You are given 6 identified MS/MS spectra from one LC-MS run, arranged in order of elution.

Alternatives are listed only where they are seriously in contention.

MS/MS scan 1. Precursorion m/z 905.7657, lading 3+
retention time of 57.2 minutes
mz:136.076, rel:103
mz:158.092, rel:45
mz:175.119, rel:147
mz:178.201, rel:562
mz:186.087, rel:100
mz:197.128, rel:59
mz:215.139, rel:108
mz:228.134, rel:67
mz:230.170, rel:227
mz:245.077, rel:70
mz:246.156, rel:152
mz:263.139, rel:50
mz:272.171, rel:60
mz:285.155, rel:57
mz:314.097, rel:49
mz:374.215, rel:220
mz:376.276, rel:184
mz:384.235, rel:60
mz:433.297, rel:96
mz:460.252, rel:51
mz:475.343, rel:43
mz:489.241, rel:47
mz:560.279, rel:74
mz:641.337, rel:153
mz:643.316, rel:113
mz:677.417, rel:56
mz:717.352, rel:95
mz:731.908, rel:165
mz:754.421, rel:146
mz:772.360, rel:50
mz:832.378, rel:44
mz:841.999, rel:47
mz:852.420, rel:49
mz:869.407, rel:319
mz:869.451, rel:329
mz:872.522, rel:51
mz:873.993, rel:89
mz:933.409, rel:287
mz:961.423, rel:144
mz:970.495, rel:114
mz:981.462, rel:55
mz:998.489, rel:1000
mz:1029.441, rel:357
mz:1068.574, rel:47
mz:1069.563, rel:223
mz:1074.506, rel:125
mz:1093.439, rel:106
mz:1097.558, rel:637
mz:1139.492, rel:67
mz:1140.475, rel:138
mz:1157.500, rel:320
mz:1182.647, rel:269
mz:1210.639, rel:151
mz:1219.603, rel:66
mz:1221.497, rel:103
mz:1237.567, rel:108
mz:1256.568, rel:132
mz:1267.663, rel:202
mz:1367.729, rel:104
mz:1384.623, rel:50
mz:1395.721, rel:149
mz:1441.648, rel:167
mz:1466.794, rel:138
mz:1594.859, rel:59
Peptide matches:
1. RVQQEIDEVIGQVQC[+57.0215]PEM[+15.9949]ADQAR, high
PTMs: carbamidomethylation on C15 and oxidation on M18; Protein: Cytochrome P450 (Cyp2d22, Q9JKY7); Precursor neutral mass: 2714.275 Da
Marked peaks: 998.49 -> b8; 1097.56 -> b9; 1029.44 -> y9-CH4SO; 869.45 -> b7; 1157.50 -> y10-CH4SO; 869.41 -> y8-CH4SO; 933.41 -> y8; 1182.65 -> a10; 1069.56 -> a9; 374.22 -> y3; 1267.66 -> b11; 1441.65 -> y13-CH4SO; 641.34 -> b5; 246.16 -> y2; 1210.64 -> b10; 1395.72 -> b12; 175.12 -> y1; 754.42 -> b6; 1256.57 -> y11-CH4SO; 970.50 -> a8; 643.32 -> y6-CH4SO; 1093.44 -> y9; 1367.73 -> a12; 1221.50 -> y10; 186.09 -> GQ internal; 560.28 -> y5; 245.08 -> DE internal; 228.13 -> VQ internal; 384.24 -> b3; 285.16 -> GQV internal; 981.46 -> b8-NH3; 772.36 -> y7-CH4SO; 1384.62 -> y12-CH4SO; 852.42 -> b7-NH3; 489.24 -> y4; 158.09 -> y1-NH3

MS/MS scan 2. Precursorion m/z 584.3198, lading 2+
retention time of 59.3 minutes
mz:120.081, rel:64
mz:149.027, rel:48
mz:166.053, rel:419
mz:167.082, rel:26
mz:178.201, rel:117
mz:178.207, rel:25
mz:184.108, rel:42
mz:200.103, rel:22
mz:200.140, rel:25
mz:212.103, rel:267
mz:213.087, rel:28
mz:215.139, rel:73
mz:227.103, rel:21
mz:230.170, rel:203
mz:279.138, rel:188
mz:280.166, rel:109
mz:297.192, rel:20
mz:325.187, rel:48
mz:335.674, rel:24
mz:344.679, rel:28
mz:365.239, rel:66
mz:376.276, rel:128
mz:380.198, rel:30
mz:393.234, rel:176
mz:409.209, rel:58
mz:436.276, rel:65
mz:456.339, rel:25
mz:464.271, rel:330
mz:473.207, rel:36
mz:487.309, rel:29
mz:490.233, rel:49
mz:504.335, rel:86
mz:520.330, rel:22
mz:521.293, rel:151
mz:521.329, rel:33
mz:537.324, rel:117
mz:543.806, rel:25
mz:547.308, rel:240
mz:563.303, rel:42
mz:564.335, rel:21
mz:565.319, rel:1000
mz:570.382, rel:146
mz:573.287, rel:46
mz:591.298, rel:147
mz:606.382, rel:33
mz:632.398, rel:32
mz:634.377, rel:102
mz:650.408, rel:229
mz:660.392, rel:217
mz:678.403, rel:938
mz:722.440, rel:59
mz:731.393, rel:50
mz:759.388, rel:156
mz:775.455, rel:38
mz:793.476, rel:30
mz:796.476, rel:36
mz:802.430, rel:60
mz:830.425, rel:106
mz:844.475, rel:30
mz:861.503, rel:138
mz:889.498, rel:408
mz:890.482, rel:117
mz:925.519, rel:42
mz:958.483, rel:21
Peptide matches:
1. [+229.1629]-YATLPNIM[+15.9949], high
PTMs: a TMT 6/10/11-plex tag on the N-terminus and oxidation on M8; Precursor neutral mass: 1166.625 Da; Termini: one end was not made by the enzyme
Marked peaks: 565.32 -> b3; 678.40 -> b4; 166.05 -> y1; 889.50 -> b6; 464.27 -> b2; 212.10 -> PN internal; 547.31 -> b3-H2O; 650.41 -> a4; 660.39 -> b4-H2O; 230.17 -> whole tag; 279.14 -> y2; 393.23 -> b1; 861.50 -> a6; 537.32 -> a3; 215.14 -> y2-CH4SO; 365.24 -> a1; 436.28 -> a2; 490.23 -> y4; 325.19 -> LPN internal; 184.11 -> PN-CO internal; 775.46 -> b5; 473.21 -> y4-NH3

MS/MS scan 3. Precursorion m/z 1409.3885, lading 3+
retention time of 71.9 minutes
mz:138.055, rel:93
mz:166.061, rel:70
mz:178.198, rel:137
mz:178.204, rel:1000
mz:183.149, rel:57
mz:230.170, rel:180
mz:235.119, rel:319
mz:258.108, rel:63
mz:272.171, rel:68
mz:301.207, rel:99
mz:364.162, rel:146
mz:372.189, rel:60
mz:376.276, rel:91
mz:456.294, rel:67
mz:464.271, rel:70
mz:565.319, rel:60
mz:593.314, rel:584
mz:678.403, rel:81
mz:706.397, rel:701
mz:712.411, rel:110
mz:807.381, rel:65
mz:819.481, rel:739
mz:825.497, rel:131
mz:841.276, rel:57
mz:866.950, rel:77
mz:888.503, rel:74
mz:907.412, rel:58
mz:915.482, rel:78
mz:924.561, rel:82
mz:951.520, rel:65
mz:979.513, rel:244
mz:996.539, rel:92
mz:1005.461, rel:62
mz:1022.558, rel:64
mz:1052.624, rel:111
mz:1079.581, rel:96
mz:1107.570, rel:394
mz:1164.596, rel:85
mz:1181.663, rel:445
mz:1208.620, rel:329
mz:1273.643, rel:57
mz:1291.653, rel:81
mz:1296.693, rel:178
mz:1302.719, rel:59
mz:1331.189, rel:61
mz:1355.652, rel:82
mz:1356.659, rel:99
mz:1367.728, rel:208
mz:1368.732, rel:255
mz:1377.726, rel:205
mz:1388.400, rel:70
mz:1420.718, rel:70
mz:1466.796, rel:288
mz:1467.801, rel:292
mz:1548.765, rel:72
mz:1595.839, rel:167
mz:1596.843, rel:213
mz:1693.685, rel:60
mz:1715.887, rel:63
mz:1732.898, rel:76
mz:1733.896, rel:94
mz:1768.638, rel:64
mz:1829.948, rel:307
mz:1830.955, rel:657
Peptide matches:
1. [+229.1629]-AYEIIC[+57.0215]QTM[+15.9949]QENSGLVVTLPHEVADEQVLQQALRP via the M+1 peak, high
PTMs: a TMT 6/10/11-plex tag on the N-terminus, carbamidomethylation on C6 and oxidation on M9; Protein: Urocanate hydratase (Uroc1, Q8VC12); Precursor neutral mass: 4225.144 Da (M+1 peak)
Marked peaks: 819.48 -> b5; 706.40 -> b4; 1830.96 -> y16 13C; 593.31 -> b3; 1181.66 -> y10; 1107.57 -> b7; 1208.62 -> b8; 235.12 -> PH internal; 1829.95 -> y16; 1467.80 -> y13 13C; 1466.80 -> y13; 1368.73 -> y12 13C; 979.51 -> b6; 1596.84 -> y14 13C; 1367.73 -> y12; 230.17 -> whole tag; 1296.69 -> y11; 1595.84 -> y14; 364.16 -> PHE internal; 825.50 -> y7; 1052.62 -> y9; 712.41 -> y6; 301.21 -> b1; 1356.66 -> b9 13C; 1079.58 -> a7; 1733.90 -> y15 13C; 924.56 -> y8; 1355.65 -> b9; 1291.65 -> b9-CH4SO; 678.40 -> a4; 915.48 -> y16++; 866.95 -> y15++; 1732.90 -> y15; 1548.77 -> b11-CH4SO; 464.27 -> b2; 1420.72 -> b23-H2O++; 272.17 -> y2; 456.29 -> y4; 951.52 -> a6; 1715.89 -> y15-NH3; 258.11 -> QE internal; 565.32 -> a3; 372.19 -> NSGL internal

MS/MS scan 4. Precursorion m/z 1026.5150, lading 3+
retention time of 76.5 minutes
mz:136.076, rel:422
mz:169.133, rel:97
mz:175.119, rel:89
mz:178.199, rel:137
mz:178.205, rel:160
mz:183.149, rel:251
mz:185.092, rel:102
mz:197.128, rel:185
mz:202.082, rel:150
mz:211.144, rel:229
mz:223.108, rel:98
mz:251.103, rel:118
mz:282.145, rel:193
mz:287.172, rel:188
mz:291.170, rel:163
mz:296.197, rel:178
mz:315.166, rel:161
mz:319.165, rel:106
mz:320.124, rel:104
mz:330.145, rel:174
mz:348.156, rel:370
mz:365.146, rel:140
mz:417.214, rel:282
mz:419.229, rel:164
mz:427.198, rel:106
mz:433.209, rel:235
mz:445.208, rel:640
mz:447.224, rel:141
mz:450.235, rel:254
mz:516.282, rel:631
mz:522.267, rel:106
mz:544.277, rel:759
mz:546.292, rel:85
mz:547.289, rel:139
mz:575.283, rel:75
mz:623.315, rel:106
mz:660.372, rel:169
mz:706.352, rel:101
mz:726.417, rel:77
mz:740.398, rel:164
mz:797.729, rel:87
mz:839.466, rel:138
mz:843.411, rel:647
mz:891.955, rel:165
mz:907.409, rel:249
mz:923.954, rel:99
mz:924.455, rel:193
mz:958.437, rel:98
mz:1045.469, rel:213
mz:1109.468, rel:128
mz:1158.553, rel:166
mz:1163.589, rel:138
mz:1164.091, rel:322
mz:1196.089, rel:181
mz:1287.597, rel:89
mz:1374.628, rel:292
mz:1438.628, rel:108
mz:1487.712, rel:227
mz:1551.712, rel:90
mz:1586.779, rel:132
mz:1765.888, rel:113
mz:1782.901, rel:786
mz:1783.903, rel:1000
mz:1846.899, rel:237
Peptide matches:
1. YSGGLPLPPSYVPVVLSELSDHM[+15.9949]TFAER, fairly high
PTMs: oxidation on M23; Protein: UDP-glucuronosyltransferase (Ugt2b1, Q8R084); Precursor neutral mass: 3076.523 Da
Marked peaks: 1783.90 -> y16-CH4SO 13C; 1782.90 -> y16-CH4SO; 843.41 -> y7-CH4SO; 136.08 -> imm Y; 1374.63 -> y12-CH4SO; 907.41 -> y7; 1846.90 -> y16; 1487.71 -> y13-CH4SO; 1045.47 -> y9-CH4SO; 924.46 -> y16++ 13C; 1158.55 -> y10-CH4SO; 891.96 -> y16-CH4SO++; 365.15 -> b4; 547.29 -> a6; 1586.78 -> y14-CH4SO; 1109.47 -> y9; 251.10 -> b2; 1438.63 -> y12; 522.27 -> y4; 623.32 -> y5; 706.35 -> y6-CH4SO; 923.95 -> y16++; 223.11 -> a2; 958.44 -> y8-CH4SO; 1551.71 -> y13; 175.12 -> y1; 1287.60 -> y11-CH4SO; 575.28 -> b6

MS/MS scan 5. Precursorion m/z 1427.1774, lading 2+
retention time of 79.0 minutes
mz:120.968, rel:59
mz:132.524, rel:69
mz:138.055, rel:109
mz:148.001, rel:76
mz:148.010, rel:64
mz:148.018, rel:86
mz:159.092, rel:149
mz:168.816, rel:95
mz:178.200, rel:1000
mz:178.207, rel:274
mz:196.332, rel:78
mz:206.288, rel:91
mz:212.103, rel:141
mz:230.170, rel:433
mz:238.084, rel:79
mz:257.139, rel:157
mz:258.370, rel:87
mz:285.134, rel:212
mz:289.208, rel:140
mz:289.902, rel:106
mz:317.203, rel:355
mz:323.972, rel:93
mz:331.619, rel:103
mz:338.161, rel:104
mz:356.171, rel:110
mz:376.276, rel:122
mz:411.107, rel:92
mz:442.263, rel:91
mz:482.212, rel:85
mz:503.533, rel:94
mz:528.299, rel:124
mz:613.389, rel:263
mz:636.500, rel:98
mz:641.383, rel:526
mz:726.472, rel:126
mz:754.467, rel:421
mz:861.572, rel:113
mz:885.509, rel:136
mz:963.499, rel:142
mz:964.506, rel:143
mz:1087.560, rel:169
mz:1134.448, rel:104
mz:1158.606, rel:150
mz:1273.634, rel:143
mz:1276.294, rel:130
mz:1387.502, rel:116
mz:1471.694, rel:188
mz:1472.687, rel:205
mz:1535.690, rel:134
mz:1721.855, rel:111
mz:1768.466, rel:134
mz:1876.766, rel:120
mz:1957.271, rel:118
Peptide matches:
1. [+229.1629]-SPNIIMSDADM[+15.9949]DWAVEQAHFALF, fairly high
PTMs: a TMT 6/10/11-plex tag on the N-terminus and oxidation on M11; Protein: Aldehyde dehydrogenase, mitochondrial (Aldh2, P47738); Precursor neutral mass: 2852.340 Da; Termini: one end was not made by the enzyme
Marked peaks: 641.38 -> b4; 230.17 -> whole tag; 754.47 -> b5; 317.20 -> b1; 613.39 -> a4; 1472.69 -> b12-CH4SO 13C; 1471.69 -> b12-CH4SO; 1087.56 -> b8; 1158.61 -> b9; 159.09 -> imm W; 1273.63 -> b10; 289.21 -> a1; 885.51 -> b6; 1535.69 -> b12; 726.47 -> a5; 528.30 -> b3; 356.17 -> AHF internal

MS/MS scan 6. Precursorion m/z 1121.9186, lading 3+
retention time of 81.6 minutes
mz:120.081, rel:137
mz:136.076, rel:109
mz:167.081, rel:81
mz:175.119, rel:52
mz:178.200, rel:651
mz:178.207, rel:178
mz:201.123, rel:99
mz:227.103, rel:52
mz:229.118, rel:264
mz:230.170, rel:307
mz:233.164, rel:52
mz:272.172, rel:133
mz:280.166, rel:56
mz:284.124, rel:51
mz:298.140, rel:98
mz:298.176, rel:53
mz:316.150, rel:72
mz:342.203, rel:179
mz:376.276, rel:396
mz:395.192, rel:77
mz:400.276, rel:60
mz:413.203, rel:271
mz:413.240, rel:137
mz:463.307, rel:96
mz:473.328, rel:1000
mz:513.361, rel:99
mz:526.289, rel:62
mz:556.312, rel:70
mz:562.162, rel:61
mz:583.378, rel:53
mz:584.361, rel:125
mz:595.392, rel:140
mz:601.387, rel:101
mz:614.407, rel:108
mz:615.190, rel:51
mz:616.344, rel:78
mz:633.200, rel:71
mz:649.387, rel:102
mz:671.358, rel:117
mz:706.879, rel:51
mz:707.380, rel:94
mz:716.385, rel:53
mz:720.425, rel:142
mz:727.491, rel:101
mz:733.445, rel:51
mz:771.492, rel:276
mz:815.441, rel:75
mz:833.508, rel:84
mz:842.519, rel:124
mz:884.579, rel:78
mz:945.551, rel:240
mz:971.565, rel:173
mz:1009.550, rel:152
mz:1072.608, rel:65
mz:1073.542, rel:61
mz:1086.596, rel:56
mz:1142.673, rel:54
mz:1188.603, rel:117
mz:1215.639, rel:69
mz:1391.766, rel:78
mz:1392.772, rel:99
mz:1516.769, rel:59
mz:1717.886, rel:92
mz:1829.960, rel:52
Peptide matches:
1. DLPSIDLSLVSEDDDAIYFLGNSLGLQPK[+229.1629], fairly high
PTMs: a TMT 6/10/11-plex tag on K29; Protein: Kynureninase (Kynu, Q9CXF0); Precursor neutral mass: 3362.734 Da
Marked peaks: 473.33 -> y2; 376.28 -> y1; 230.17 -> whole tag; 771.49 -> y5; 413.20 -> b4; 229.12 -> b2; 342.20 -> IDL internal; 120.08 -> imm F; 584.36 -> y3-NH3; 136.08 -> imm Y; 601.39 -> y3; 201.12 -> a2; 298.14 -> SID-H2O internal; 884.58 -> y6; 395.19 -> b4-H2O; 316.15 -> SID internal; 526.29 -> b5; 1142.67 -> y9; 298.18 -> a3; 583.38 -> y3-H2O

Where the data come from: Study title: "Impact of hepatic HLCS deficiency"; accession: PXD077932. The sample was obtained from Mus musculus. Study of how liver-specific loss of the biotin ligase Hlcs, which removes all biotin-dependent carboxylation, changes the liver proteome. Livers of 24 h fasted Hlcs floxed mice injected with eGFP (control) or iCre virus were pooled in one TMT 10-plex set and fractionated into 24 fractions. Protein cleavage by trypsin. The measurements used Orbitrap Fusion Lumos as the mass spectrometer and HCD for fragmentation.